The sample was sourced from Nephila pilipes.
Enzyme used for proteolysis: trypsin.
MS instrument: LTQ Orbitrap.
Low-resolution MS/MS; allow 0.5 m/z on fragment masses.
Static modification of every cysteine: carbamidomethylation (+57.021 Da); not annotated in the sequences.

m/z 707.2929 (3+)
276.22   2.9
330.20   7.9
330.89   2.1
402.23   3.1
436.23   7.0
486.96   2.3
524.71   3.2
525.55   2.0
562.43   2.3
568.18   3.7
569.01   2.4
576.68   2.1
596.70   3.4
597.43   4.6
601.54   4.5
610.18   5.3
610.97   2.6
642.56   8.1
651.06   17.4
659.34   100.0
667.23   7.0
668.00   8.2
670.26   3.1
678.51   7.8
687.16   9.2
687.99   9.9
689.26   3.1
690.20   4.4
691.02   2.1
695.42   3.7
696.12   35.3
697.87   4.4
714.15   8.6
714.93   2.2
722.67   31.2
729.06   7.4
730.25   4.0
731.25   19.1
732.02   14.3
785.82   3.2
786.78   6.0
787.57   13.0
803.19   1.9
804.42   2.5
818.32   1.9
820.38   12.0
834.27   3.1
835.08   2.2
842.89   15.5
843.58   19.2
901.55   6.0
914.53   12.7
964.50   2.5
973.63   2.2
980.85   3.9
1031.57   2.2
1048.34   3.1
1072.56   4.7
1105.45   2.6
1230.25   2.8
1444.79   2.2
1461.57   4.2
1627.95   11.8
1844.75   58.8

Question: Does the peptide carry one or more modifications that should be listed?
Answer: Nope.

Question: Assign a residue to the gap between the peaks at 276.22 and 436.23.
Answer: Measured gap 160.01 versus residue mass 160.03: a match to cysteine (C) with carbamidomethylation.

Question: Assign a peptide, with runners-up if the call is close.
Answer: CDCGGNRPMGNNGAPCNIR, secure, 99%

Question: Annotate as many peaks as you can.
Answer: {"659.34": "y5", "1844.75": "y17", "696.12": "b13++", "722.67": "b14-H2O++", "731.25": "b14++", "651.06": "y12++", "842.89": "y16++", "787.57": "y7", "820.38": "b7", "1627.95": "y15", "687.16": "b13-H2O++", "642.56": "y5-NH3 or y12-NH3++", "330.20": "y5++", "729.06": "y13++", "667.23": "b12++", "436.23": "b3", "901.55": "y8", "1072.56": "y10", "1461.57": "b14", "980.85": "y18++", "402.23": "y3", "1048.34": "b9", "276.22": "b2", "1105.45": "b10", "964.50": "b18-H2O++", "562.43": "y4", "973.63": "b18++"}

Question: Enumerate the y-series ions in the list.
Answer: y3, y4, y5, y7, y8, y10, y12, y13, y15, y16, y17 and y18.